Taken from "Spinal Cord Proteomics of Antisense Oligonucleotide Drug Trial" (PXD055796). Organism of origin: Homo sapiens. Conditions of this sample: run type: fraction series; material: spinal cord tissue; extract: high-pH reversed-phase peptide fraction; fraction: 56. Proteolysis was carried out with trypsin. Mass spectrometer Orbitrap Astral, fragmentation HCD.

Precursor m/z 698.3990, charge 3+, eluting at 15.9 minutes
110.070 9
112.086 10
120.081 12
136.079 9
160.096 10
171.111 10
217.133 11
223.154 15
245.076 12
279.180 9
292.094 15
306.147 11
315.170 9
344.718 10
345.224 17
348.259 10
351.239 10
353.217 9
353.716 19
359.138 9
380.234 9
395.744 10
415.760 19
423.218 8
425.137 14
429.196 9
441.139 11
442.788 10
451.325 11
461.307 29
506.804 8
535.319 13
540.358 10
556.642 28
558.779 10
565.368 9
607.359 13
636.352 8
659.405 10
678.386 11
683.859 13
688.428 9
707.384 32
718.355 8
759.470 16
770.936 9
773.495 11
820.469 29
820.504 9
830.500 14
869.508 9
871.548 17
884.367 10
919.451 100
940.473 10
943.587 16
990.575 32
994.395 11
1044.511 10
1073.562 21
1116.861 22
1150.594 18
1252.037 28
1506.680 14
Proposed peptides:
1. (+304.21)-VGLNAALC(+57.02)GLIANSLFR: 0.99
Elemental formula: C87[13C]7H158N24[15N]2O25S | Calculated mass: 2092.1788 Da | Matched intensity: 24% | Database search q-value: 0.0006 | Species: Homo sapiens | Neutral mass: 2092.175 Da | Order not shown by the fragments: V1-G2, L3-N4, G9-L10, N13-R17
Fragment ions:
y5: 636.352
y6: 707.384
y7: 820.469
y9: 990.575
y10: 1150.594
b2: 461.307
b4: 688.428
b5: 759.470
b6: 830.500
b7: 943.587
imm. R-NH3: 112.086
imm. F: 120.081